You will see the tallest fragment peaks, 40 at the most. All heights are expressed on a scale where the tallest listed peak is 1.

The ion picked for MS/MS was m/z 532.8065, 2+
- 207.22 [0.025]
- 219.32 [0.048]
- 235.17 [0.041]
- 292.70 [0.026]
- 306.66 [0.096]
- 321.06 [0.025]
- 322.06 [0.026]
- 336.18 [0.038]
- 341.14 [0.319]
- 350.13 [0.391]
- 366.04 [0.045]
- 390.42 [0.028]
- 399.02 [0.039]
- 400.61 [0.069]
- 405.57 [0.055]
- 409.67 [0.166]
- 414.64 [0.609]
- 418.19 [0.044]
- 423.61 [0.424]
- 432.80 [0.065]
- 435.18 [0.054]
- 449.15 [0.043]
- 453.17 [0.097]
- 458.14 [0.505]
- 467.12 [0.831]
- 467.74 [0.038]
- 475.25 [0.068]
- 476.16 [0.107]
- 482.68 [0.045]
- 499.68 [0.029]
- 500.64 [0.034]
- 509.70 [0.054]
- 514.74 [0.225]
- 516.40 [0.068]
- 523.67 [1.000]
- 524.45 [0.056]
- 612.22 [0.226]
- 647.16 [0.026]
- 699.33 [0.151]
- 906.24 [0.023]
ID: [+304.2071]-LGHSFSL [0.98]
Modifications: a TMTpro tag on the N-terminus | Molecular formula: C43[13C]7H78N10[15N]2O13 | Precursor mass error: -0.2 ppm | Matched intensity: 54% | Bonds covered: 6 of 6 | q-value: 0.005 | Neutral mass: 1063.598 Da | Order not shown by the fragments: none
Annotation:
- 207.22 [0.025] [?]
- 219.32 [0.048] [?]
- 235.17 [0.041] [?]
- 292.70 [0.026] [?]
- 306.66 [0.096] [?]
- 321.06 [0.025] [?]
- 322.06 [0.026] [?]
- 336.18 [0.038] [?]
- 341.14 [0.319] [?]
- 350.13 [0.391] [b4²⁺]
- 366.04 [0.045] [y3]
- 390.42 [0.028] [a1]
- 399.02 [0.039] [?]
- 400.61 [0.069] [?]
- 405.57 [0.055] [?]
- 409.67 [0.166] [?]
- 414.64 [0.609] [?]
- 418.19 [0.044] [b1]
- 423.61 [0.424] [b5²⁺]
- 432.80 [0.065] [?]
- 435.18 [0.054] [y4-H2O]
- 449.15 [0.043] [?]
- 453.17 [0.097] [y4]
- 458.14 [0.505] [?]
- 467.12 [0.831] [b6²⁺]
- 467.74 [0.038] [?]
- 475.25 [0.068] [b2]
- 476.16 [0.107] [?]
- 482.68 [0.045] [?]
- 499.68 [0.029] [?]
- 500.64 [0.034] [?]
- 509.70 [0.054] [?]
- 514.74 [0.225] [?]
- 516.40 [0.068] [?]
- 523.67 [1.000] [precursor-H2O²⁺]
- 524.45 [0.056] [?]
- 612.22 [0.226] [b3]
- 647.16 [0.026] [y6]
- 699.33 [0.151] [b4]
- 906.24 [0.023] [?]

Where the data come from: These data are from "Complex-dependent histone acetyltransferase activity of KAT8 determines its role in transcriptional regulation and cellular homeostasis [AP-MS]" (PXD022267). The sample derives from Homo sapiens. The enzyme used for digestion was trypsin. Instrument: Orbitrap Fusion Lumos; fragmentation: CID. Fragment m/z values are accurate only to about 0.5.